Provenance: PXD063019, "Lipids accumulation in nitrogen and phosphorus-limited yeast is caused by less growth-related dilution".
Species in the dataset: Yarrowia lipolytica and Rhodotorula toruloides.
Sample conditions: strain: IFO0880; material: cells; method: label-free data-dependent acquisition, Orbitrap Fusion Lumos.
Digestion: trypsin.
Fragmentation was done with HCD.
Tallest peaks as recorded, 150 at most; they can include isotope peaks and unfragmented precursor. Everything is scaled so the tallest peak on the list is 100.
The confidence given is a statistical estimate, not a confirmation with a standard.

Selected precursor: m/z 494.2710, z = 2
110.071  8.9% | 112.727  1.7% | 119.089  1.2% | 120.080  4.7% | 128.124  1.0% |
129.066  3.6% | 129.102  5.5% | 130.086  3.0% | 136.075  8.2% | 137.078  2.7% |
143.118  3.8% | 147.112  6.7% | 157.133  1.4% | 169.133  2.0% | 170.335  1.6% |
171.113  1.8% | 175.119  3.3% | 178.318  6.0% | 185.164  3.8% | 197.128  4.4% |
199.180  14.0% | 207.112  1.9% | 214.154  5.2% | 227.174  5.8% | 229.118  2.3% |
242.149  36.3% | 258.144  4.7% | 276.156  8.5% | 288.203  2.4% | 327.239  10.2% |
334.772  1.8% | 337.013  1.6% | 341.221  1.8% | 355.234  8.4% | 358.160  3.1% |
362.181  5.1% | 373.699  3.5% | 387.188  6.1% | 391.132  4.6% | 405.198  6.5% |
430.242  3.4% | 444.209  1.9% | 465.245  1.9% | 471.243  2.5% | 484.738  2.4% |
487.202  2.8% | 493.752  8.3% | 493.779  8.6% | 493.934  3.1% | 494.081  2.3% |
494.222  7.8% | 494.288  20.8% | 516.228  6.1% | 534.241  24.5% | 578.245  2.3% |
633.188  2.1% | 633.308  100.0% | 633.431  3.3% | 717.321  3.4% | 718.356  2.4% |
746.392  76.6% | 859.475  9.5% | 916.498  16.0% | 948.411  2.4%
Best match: AGLIVEEEK, confident
Formula: C43H74N10O16 | Explained intensity: 73% | Backbone bonds with an ion: 8 of 8 | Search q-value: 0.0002 | Measured neutral mass: 986.527 Da
Fragment annotation: b2 (129.066) | y1-H2O (129.102) | y1-NH3 (130.086) | int(GL-CO) (143.118) | y1 (147.112) | int(GL) (171.113) | int(LI-CO) (199.180) | a3 (214.154) | int(LI) (227.174) | int(VE) (229.118) | b3 (242.149) | y2-H2O (258.144) | y2 (276.156) | a4 (327.239) | b4 (355.234) | int(VEE) (358.160) | y6^2+ (373.699) | y3-H2O (387.188) | y3 (405.198) | y7^2+ (430.242) | int(IVEE) (471.243) | int(VEEE) (487.202) | y4-H2O (516.228) | y4 (534.241) | y5 (633.308) | y6 (746.392) | y7 (859.475) | y8 (916.498)